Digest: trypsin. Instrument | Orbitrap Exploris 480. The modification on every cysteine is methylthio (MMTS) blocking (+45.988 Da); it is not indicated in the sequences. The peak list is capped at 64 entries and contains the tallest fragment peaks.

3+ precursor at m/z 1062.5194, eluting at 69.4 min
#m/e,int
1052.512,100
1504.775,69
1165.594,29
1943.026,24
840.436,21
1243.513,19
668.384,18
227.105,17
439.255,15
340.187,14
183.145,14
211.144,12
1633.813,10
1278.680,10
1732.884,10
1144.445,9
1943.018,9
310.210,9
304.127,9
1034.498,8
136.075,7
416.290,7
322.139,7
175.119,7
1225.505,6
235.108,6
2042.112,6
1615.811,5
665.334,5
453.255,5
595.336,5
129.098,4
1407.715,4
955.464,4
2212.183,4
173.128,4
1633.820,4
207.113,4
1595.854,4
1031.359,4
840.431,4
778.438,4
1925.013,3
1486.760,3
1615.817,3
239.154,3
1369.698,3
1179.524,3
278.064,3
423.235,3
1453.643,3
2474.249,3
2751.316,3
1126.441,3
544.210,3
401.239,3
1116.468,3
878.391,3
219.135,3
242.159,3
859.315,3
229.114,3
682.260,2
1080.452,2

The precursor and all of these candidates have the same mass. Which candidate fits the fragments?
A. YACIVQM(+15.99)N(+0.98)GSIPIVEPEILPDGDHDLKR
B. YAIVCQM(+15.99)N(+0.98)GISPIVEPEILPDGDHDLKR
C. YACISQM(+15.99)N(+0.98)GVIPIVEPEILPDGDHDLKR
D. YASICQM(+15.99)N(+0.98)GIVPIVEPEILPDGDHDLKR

D

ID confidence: 0.95
Identified fragments: 136.075 [Y immonium] | 175.119 [y1] | 207.113 [a2] | 211.144 [int PI] | 235.108 [b2] | 278.064 [int CQ] | 304.127 [b3-H2O] | 310.210 [int IVP] | 322.139 [b3] | 340.187 [int PEI] | 439.255 [int PIVE] | 668.384 [y5] | 840.431 [y7] | 859.315 [b7] | 955.464 [y8] | 1031.359 [b9] | 1034.498 [y9-H2O] | 1052.512 [y9] | 1080.452 [b10-CH4SO] | 1126.441 [b10-H2O] | 1144.445 [b10] | 1165.594 [y10] | 1179.524 [b11-CH4SO] | 1225.505 [b11-H2O] | 1243.513 [b11] | 1278.680 [y11] | 1407.715 [y12] | 1453.643 [b13] | 1486.760 [y13-H2O] | 1504.775 [y13] | 1615.811 [y14-H2O] | 1633.820 [y14] | 1732.884 [y15] | 1925.013 [y17-H2O] | 1943.026 [y17] | 2212.183 [y20] | 2474.249 [y22] | 2751.316 [y24]